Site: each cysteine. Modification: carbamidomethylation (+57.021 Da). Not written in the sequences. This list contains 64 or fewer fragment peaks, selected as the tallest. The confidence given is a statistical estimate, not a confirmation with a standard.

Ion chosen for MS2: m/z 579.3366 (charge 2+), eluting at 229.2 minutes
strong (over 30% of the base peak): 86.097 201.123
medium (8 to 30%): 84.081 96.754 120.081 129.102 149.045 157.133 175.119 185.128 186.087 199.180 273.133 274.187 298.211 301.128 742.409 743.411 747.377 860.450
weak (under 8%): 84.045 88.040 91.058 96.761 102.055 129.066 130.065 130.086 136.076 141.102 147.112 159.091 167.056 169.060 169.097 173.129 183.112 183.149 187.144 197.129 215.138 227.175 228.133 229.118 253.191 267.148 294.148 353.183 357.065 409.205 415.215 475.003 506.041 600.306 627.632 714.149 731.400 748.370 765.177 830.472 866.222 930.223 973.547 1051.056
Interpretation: ALILFNPDVR
Est. probability: 0.50
Lower-ranked matches: AIILFNPDVR [0.50]
Leucine and isoleucine cannot be told apart here.
Neutral mass: 1156.659 Da
Marked peaks for the first candidate:
immonium L/I: 86.097
immonium D: 88.040
immonium F: 120.081
a(2): 157.133
y(1): 175.119
b(2): 185.128
internal-LI-CO: 199.180
internal-LI: 227.175
y(2): 274.187
b(3): 298.211
y(5): 600.306
y(6): 747.377
y(7): 860.450
y(8): 973.547

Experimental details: Sample organism: Trichoplax sp. H2. Sample details: material: whole animals. Digested with trypsin. Acquired on Q Exactive with HCD.